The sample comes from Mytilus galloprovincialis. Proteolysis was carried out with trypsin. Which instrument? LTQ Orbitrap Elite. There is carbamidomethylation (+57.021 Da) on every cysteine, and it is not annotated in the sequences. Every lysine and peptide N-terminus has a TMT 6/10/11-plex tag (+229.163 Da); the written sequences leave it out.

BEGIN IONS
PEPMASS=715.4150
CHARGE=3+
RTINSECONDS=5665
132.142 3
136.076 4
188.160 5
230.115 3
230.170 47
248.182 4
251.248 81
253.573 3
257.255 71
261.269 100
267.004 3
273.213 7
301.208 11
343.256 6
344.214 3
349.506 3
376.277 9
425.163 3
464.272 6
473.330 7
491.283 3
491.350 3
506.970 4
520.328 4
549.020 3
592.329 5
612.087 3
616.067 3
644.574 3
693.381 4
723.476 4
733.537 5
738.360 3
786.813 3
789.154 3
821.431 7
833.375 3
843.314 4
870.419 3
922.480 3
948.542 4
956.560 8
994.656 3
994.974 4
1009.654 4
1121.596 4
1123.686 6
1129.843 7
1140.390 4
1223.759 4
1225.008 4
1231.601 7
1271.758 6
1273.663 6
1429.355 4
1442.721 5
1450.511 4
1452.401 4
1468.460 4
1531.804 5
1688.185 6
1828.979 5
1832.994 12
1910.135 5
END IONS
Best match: AYQTQTVNEFKK (high)
Modified residues: only the fixed ones; Chemical formula: C89[13C]12H161N20[15N]3O27; Theoretical neutral mass: 2143.2246 Da; Explained intensity: 21%; Backbone bonds with an ion: 10 of 11; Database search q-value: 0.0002; From protein: Ubiquitin carboxyl-terminal hydrolase 47 (MGAL_10B087669, A0A8B6CI02); Residues: 725-736
Peak labels: y1 +K 376.277, y2 +K 733.537, y4 +EF 1009.654, y5 +N 1123.686, b1 +A 301.208, b2 +Y 464.272, b3 +Q 592.329, b4 +T 693.381, b5 +Q 821.431, b6 +T 922.480, a1 273.213, immonium Y 136.076, intact tag 230.170